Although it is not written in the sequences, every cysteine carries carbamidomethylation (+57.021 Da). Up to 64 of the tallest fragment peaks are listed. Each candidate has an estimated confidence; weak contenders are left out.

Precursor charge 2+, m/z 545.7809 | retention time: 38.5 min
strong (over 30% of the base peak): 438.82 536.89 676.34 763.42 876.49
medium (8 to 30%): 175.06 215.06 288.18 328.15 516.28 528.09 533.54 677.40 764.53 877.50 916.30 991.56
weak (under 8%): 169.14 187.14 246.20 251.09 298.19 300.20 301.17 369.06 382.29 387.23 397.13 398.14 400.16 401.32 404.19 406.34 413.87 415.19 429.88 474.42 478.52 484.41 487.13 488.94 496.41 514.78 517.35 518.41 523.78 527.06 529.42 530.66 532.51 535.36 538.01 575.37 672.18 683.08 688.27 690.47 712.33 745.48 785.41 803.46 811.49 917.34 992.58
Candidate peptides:
* VDLSCDLLR 99%
Mods: only the fixed ones
Explained intensity: 75%
Backbone bonds with an ion: 8 of 8
Observed mass: 1089.547 Da
Residues whose order the peaks leave open: none
Peak assignments:
- 175.06: y1
- 288.18: y2
- 401.32: y3
- 516.28: y4
- 676.34: y5
- 763.42: y6
- 876.49: y7
- 438.82: y7(2+)
- 991.56: y8
- 215.06: b2
- 328.15: b3
- 415.19: b4
- 575.37: b5
- 803.46: b7
- 916.30: b8
- 397.13: b4-18
- 672.18: b6-18
- 785.41: b7-18
- 187.14: a2
- 300.20: a3
- 387.23: a4
- 536.89: parent-18(2+)
- 517.35: y4 iso1
- 677.40: y5 iso1
- 764.53: y6 iso1
- 877.50: y7 iso1
- 917.34: b8 iso1
- 992.58: y8 iso1

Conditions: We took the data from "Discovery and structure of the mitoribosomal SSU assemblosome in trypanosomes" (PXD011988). The sample material stems from Trypanosoma brucei brucei TREU927. Sample conditions: strain: TREU927; material: affinity-purified mitoribosomal small subunit assembly intermediate. Cleaved with trypsin. MS/MS acquired on LTQ Orbitrap Elite. Low-resolution MS/MS; allow 0.5 m/z on fragment masses.